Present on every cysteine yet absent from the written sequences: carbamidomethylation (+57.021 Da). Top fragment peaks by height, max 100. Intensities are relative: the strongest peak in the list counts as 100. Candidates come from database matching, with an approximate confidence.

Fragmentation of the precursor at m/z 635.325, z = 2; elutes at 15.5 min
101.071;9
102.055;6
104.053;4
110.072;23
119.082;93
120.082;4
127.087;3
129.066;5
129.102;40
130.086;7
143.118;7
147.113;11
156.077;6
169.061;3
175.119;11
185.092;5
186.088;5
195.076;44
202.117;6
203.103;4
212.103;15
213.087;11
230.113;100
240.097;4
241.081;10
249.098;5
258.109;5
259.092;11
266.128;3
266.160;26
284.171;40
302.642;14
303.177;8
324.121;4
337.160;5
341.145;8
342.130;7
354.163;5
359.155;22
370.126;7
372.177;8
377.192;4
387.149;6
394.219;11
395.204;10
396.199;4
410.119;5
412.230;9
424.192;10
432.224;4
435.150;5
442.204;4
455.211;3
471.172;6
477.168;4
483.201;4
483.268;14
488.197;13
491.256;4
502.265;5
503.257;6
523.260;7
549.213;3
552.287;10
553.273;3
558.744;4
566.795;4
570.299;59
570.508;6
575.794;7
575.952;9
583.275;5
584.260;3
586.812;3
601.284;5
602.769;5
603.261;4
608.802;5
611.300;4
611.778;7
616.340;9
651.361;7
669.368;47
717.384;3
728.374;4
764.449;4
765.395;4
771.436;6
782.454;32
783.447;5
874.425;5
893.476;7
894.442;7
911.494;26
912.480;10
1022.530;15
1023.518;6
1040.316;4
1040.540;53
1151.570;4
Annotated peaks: 147.113: y1 | 284.171: y2 | 412.230: y3 | 483.268: y4 | 570.299: y5 | 669.368: y6 | 782.454: y7 | 911.494: y8 | 1040.540: y9 | 230.113: b2 | 359.155: b3 | 488.197: b4 | 601.284: b5 | 129.102: y1-H2O | 130.086: y1-NH3 | 266.160: y2-H2O | 394.219: y3-H2O | 395.204: y3-NH3 | 552.287: y5-H2O | 553.273: y5-NH3 | 651.361: y6-H2O | 893.476: y8-H2O | 1022.530: y9-H2O | 1023.518: y9-NH3 | 1151.570: y10-NH3 | 575.794: y10-H2O²⁺ | 212.103: b2-H2O | 213.087: b2-NH3 | 341.145: b3-H2O | 342.130: b3-NH3 | 471.172: b4-NH3 | 583.275: b5-H2O | 584.260: b5-NH3 | 202.117: a2 | 240.097: internal QE-H2O | 241.081: internal EE-H2O | 258.109: internal QE | 259.092: internal EE | 337.160: internal AQH | 354.163: internal EEL-H2O | 372.177: internal EEL | 387.149: internal QEE | 424.192: internal SAQH | 101.071: immonium Q | 102.055: immonium E | 110.072: immonium H
Top hit: TQEELVSAQHK (prob. 0.99)
Formula: C53H88N16O20
Calculated monoisotopic mass: 1268.6361 Da
Explained intensity: 65%
Protein: RhoGAP domain containing protein (A0A068Y5H5)
Protein's organism: Echinococcus multilocularis
Observed mass: 1268.635 Da
Order not shown by the fragments: T1-Q2

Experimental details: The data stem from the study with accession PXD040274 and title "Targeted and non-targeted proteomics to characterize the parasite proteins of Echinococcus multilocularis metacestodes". The origin of the sample is Echinococcus multilocularis. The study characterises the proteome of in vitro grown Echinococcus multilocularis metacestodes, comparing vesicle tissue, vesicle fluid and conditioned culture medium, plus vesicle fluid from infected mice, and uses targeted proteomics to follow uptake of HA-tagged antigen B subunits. The digest was prepared with trypsin. Fragmentation technique: HCD.